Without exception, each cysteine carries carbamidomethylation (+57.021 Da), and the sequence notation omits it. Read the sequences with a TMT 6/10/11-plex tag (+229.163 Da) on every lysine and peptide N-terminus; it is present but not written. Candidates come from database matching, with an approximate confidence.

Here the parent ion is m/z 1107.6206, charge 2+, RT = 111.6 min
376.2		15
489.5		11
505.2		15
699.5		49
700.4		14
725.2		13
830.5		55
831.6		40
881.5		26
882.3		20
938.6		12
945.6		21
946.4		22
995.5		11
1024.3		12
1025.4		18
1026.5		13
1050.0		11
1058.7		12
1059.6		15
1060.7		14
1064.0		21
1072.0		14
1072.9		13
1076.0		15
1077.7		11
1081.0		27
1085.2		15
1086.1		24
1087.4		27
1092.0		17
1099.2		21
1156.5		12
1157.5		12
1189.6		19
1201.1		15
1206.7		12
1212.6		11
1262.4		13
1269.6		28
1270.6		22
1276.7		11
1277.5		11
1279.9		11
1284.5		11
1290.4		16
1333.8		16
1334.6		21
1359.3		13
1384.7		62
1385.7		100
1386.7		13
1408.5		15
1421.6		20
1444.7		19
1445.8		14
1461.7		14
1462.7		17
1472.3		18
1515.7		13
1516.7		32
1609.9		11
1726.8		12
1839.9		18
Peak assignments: 376.2 (y1 +K); 489.5 (y2 +L); 699.5 (y4 +PL); 830.5 (y5 +M); 945.6 (y6 +D); 1058.7 (y7 +I); 1189.6 (y8 +M); 1276.7 (y9 +S); 1333.8 (y10 +G); 1461.7 (y11 +Q); 505.2 (b3 +GAF); 881.5 (b6 +TFQ); 938.6 (b7 +G); 1025.4 (b8 +S); 1156.5 (b9 +M); 1269.6 (b10 +I); 1384.7 (b11 +D); 1515.7 (b12 +M); 700.4 (y4 isotope); 1026.5 (b8 isotope); 1270.6 (b10 isotope); 1277.5 (y9 isotope)
Leading candidate: GAFTFQGSMIDMPLLK, high, 99%
Modified residues: only the fixed ones; Chemical formula: C96[13C]8H166N20[15N]2O26S2; Theoretical neutral mass: 2213.1994 Da; Error: +12.3 ppm; Matched intensity: 37%; Bond coverage: 11 of 15; Protein match: Citramalyl-CoA lyase, mitochondrial (CLYBL, Q8N0X4); Precursor neutral mass: 2213.227 Da; Residues whose order the peaks leave open: G1-F3, T4-F5, P13-L14

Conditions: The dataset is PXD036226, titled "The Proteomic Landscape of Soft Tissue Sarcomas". Material from Homo sapiens was analysed. Sample conditions: material: formalin-fixed paraffin-embedded tumour tissue; clinical group: soft tissue sarcoma; mixed: 10 sarcoma patient samples plus pooled reference; fraction: high-pH fraction 04. Cleavage enzyme: trypsin. Note that the data were acquired on Orbitrap Fusion Lumos with CID fragmentation. Fragment masses are of low resolution, good to about 0.5 m/z.